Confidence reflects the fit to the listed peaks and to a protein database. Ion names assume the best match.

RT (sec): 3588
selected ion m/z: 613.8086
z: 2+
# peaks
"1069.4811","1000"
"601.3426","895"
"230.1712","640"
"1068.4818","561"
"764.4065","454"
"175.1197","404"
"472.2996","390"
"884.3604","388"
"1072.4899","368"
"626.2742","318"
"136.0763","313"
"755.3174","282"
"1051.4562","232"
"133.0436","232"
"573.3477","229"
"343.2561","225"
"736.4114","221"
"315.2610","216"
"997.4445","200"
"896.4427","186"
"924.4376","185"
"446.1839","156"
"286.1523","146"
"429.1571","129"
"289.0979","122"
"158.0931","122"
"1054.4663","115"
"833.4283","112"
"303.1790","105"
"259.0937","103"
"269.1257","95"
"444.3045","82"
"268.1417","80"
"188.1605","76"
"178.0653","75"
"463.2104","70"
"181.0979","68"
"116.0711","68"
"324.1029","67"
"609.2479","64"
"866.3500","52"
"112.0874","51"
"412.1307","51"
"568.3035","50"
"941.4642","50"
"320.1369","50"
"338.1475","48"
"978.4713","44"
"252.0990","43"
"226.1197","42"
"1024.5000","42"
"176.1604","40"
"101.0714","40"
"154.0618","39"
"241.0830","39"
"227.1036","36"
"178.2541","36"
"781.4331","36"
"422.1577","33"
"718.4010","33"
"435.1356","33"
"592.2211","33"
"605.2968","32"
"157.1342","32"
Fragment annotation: 175.12 y1 | 303.18 y2 | 463.21 y3 | 626.27 y4 | 755.32 y5 | 884.36 y6 | 343.26 b1 | 472.30 b2 | 601.34 b3 | 764.41 b4 | 924.44 b5 | 158.09 y1-NH3 | 286.15 y2-NH3 | 446.18 y3-NH3 | 609.25 y4-NH3 | 866.35 y6-H2O | 315.26 a1 | 444.30 a2 | 573.35 a3 | 736.41 a4 | 896.44 a5 | 605.30 precursor-NH3++ | 241.08 int. EE-H2O | 259.09 int. EE | 289.10 int. C[Carbamidomethyl]Q | 324.10 int. YC[Carbamidomethyl] | 422.16 int. EEY | 101.07 imm(Q) | 112.09 imm(R-NH3) | 133.04 imm(C(cam)) | 136.08 imm(Y) | 230.17 intact tag
Best hit: [TMT6plex]-IEEYC[Carbamidomethyl]QR, 0.99
Mods: a TMT 6/10/11-plex tag on the N-terminus and carbamidomethylation on C5 | Formula: C49[13C]4H84N13[15N]O17S | Theoretical neutral mass: 1225.5964 Da | Error: +5.1 ppm | Explained intensity: 64% | Backbone bonds with an ion: 6 of 6 | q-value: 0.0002 | Protein match: Cobyrinic acid ac-diamide synthase (Dhaf_1984, B8FRA9) | Protein positions: 232-238 | Precursor neutral mass: 1225.603 Da

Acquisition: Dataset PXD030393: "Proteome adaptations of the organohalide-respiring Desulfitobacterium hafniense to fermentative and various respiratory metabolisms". Organism(s): Desulfitobacterium hafniense DCB-2. The sample: strain: DCB-2; material: cells; extract: OFF-Gel peptide fraction; fraction: 02. The digest was prepared with trypsin. Mass spectrometer: Orbitrap Fusion Lumos. Fragmentation method: HCD.